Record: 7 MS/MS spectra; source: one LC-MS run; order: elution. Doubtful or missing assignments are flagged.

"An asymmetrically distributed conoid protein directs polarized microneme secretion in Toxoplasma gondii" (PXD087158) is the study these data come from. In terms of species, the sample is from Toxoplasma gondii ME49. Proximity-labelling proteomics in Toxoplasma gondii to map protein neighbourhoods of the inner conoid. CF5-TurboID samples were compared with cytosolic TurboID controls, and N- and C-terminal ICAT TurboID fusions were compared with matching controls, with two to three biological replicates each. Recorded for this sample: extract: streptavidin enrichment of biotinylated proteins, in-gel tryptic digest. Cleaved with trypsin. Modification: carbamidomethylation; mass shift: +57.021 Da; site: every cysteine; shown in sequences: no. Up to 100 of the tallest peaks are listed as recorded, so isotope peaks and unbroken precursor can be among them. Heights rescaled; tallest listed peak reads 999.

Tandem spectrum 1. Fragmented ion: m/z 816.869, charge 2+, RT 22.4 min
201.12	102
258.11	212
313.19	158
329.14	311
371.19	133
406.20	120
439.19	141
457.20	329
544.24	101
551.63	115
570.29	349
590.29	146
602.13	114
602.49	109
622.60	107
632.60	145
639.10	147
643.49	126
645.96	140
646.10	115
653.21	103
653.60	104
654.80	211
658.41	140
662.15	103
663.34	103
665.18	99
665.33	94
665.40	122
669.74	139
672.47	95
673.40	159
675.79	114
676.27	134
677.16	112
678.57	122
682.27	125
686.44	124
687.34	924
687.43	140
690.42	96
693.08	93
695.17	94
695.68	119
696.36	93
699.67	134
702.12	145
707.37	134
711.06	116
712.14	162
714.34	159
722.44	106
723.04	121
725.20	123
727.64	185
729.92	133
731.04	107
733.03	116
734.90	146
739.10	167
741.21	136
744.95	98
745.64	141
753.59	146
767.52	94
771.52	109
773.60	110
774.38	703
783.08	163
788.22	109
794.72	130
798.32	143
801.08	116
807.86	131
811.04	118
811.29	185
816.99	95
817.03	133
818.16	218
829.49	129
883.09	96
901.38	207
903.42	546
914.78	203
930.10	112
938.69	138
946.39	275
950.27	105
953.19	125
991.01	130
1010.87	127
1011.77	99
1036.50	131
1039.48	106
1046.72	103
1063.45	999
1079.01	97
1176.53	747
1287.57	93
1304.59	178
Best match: GAEAQLCESPPSSGSR, probability 99%
Peak annotations: b_3 (258.11), internal-AQL (313.19), b_4 (329.14), y_4 (406.20), b_5-H2O (439.19), b_5 (457.20), b_6 (570.29), y_6 (590.29), y_7 (687.34), y_8 (774.38), parent-H2O++ (807.86), y_9 (903.42), b_9 (946.39), y_10 (1063.45), y_11 (1176.53), y_12-NH3 (1287.57), y_12 (1304.59)

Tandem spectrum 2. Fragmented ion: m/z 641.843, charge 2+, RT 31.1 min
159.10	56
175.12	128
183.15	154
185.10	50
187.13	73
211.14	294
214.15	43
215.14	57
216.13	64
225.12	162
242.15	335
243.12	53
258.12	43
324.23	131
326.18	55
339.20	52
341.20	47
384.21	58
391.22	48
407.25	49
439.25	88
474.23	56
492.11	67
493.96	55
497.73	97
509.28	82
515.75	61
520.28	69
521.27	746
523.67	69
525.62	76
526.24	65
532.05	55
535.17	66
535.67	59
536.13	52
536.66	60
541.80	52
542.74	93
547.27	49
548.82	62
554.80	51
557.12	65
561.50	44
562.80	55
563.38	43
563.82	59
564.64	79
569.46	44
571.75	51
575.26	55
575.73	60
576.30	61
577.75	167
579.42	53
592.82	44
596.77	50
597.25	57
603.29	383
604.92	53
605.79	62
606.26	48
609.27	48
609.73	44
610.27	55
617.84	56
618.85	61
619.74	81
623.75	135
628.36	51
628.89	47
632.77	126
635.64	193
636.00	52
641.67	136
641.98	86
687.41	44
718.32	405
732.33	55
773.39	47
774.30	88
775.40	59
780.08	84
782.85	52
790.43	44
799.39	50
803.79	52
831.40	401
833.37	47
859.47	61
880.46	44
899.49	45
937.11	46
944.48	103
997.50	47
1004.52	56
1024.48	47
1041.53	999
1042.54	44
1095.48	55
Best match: LQPLIDGGGQER, probability 99%
Peak annotations: y_1 (175.12), a_2 (214.15), b_2-NH3 (225.12), b_2 (242.15), internal-PLI (324.23), b_3 (339.20), internal-PLID (439.25), y_10++ (521.27), y_11-H2O++ (576.30), y_8 (831.40), y_9 (944.48), y_10 (1041.53), y_10 13C (1042.54)

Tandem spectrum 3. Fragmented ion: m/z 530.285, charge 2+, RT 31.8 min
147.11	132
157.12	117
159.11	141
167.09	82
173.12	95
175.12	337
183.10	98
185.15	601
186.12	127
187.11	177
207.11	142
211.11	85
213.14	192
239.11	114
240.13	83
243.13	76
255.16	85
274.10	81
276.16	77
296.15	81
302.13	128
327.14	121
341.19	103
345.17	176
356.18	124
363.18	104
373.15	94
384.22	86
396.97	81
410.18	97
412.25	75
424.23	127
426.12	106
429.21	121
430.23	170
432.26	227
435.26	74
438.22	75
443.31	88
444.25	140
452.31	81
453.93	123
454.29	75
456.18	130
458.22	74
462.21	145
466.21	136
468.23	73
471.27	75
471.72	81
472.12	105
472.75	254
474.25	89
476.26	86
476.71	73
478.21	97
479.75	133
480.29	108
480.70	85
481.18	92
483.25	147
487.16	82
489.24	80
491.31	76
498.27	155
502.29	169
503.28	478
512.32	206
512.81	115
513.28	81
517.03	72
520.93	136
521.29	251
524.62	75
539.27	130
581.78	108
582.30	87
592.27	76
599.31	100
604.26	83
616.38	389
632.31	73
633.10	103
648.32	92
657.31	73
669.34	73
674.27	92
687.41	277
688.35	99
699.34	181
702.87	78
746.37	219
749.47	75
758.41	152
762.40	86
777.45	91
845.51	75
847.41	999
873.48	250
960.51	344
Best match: VSIACPREK, probability 70%; or VIGGELQGMR, probability 5%
The fragments do not clearly separate these candidates.
Peak annotations (top candidate): y_1 (147.11), a_2 (159.11), b_2 (187.11), y_2 (276.16), y_5++ (345.17), y_3 (432.26), parent-H2O++ (521.29), y_7 (873.48), y_8 (960.51)

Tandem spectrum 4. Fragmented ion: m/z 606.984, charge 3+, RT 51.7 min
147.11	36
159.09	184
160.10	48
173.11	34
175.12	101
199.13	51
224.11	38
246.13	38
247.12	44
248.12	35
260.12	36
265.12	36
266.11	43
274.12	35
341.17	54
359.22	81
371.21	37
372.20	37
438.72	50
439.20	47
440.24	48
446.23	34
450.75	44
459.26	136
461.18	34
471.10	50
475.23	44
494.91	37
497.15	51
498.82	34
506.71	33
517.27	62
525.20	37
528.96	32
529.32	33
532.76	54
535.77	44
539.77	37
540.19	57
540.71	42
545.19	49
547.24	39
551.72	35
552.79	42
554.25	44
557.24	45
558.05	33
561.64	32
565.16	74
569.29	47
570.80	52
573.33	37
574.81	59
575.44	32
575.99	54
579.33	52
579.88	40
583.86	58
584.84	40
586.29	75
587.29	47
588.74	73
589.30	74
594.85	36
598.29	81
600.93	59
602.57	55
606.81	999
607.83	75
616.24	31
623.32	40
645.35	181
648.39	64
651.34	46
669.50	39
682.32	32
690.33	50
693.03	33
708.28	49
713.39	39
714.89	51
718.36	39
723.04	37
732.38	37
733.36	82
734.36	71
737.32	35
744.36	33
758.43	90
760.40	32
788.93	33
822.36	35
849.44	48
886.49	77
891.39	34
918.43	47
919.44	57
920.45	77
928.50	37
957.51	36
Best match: SATVVASSTEGALWGVQR, probability 90%
Peak annotations: Imm-W (159.09), Imm-W 13C (160.10), y_1 (175.12), b_3 (260.12), y_6-NH3++ (371.21), b_5-H2O (440.24), y_4 (459.26), y_5 (645.35), y_6 (758.43), y_8 (886.49)

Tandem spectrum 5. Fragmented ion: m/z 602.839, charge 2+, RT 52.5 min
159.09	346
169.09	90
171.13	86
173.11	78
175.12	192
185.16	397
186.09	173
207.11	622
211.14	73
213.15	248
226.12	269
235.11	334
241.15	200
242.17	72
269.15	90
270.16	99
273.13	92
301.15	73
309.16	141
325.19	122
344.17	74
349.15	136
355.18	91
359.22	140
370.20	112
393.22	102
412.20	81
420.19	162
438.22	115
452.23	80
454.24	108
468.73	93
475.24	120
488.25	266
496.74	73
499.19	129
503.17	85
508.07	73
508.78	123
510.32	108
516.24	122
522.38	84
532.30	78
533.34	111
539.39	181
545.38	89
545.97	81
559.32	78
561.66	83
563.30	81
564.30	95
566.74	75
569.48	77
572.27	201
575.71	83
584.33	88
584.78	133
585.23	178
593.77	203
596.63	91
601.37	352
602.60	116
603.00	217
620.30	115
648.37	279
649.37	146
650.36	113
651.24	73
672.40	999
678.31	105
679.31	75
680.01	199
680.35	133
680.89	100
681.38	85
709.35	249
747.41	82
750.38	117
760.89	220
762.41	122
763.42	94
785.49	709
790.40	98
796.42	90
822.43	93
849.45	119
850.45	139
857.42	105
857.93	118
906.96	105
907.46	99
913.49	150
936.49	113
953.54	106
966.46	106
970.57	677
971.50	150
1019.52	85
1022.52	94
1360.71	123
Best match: AYGQIALEAIR, probability 90%
Peak annotations: y_1 (175.12), a_2 (207.11), b_2 (235.11), internal-YGQ (349.15), b_4 (420.19), y_5-NH3 (584.33), y_6 (672.40), y_7 (785.49), y_9-NH3 (953.54), y_9 (970.57)

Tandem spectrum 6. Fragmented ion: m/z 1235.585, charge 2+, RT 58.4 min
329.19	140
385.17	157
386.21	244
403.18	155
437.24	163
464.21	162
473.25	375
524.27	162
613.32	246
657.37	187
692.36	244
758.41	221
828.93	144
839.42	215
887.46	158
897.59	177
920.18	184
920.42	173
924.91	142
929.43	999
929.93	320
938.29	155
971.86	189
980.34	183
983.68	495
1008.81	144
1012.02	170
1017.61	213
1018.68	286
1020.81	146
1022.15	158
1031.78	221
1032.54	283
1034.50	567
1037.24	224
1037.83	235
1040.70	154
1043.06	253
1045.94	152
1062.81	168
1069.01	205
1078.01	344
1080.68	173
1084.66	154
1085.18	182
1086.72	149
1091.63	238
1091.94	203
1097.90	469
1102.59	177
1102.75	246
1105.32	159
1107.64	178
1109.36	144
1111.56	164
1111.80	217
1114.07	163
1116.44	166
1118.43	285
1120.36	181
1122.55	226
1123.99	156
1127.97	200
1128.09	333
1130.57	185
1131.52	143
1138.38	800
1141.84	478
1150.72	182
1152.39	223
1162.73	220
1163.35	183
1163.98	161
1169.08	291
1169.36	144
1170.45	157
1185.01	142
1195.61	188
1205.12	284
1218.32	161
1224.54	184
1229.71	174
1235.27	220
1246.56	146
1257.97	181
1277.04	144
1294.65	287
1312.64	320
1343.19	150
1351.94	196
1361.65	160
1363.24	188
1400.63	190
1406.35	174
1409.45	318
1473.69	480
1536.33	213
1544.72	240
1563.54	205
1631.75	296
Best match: EVSSPLPESANLDEDETALSGPGR, probability 99%
Peak annotations: y_3 (329.19), b_4-H2O (385.17), y_4 (386.21), b_4 (403.18), internal-PLPE (437.24), y_5 (473.25), internal-PLPES (524.27), b_6 (613.32), y_7 (657.37), b_7-H2O (692.36), y_8 (758.41), b_8 (839.42), y_9 (887.46), y_18-H2O++ (920.42), y_18++ (929.43), y_18++ 13C (929.93), y_20++ (1034.50), y_21-H2O++ (1069.01), y_21++ (1078.01), y_11 (1131.52), y_12 (1246.56), y_14 (1473.69), y_15 (1544.72), y_16 (1631.75)

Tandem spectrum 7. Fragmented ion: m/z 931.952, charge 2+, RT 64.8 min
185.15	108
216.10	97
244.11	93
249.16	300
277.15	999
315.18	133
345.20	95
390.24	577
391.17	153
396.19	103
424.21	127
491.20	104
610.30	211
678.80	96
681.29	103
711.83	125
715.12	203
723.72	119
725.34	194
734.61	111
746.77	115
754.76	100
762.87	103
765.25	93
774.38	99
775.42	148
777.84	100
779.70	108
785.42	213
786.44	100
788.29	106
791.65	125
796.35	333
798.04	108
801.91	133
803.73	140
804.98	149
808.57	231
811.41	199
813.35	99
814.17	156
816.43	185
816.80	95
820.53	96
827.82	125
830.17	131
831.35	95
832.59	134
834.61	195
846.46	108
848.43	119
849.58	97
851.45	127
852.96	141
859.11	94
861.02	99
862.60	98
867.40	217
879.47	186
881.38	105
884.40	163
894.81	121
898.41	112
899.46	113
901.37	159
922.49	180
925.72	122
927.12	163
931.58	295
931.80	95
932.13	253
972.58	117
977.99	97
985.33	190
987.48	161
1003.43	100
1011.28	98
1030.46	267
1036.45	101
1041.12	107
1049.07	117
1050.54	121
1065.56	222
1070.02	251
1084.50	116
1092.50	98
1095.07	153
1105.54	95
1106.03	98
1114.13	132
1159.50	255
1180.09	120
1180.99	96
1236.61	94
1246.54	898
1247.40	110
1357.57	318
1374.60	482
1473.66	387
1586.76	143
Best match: LYLVQSEYAADWGGYK, probability 99%
Peak annotations: a_2 (249.16), b_2 (277.15), b_3 (390.24), y_4 (424.21), y_5 (610.30), y_12-H2O++ (678.80), y_8 (867.40), y_9 (1030.46), y_10 (1159.50), y_11 (1246.54), y_12-NH3 (1357.57), y_12 (1374.60), y_13 (1473.66), y_14 (1586.76)